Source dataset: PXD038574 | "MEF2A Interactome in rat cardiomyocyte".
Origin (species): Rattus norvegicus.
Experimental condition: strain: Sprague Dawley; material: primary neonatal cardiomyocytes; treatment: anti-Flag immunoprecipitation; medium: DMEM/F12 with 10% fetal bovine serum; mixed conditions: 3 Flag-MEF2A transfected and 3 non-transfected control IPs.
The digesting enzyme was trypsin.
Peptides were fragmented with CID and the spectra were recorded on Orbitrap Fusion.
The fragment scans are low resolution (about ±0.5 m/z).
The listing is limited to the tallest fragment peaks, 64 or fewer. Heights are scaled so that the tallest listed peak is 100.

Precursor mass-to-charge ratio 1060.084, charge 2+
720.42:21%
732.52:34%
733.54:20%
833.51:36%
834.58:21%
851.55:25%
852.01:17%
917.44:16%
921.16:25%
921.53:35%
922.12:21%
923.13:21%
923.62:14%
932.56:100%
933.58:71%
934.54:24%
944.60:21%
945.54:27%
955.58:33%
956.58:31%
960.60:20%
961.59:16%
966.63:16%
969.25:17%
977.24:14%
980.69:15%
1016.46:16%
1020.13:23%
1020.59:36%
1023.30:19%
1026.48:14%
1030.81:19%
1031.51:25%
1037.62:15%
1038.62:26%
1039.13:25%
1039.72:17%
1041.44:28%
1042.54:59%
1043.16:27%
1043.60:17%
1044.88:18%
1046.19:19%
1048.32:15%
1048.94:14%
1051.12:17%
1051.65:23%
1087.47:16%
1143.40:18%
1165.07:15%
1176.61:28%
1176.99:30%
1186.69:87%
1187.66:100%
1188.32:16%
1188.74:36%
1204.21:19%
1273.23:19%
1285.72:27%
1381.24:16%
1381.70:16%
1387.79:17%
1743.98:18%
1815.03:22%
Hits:
* (itraq8)-ASQELVPIEDFITPVR as its M+1 isotope (very low, 20%)
* (itraq8)-ASQ(deam)ELVPIEDFITPVR (very low, 5%)
* anything else (moderate, 75%)
Measured neutral mass: 2118.153 Da (M+1 peak)
Peaks accounted for for the leading candidate:
b6: 932.56
y10: 1186.69
b6 isotope: 933.58
b5: 833.51
y6: 732.52
y11: 1285.72
b5 isotope: 834.58
b4: 720.42
y6 isotope: 733.54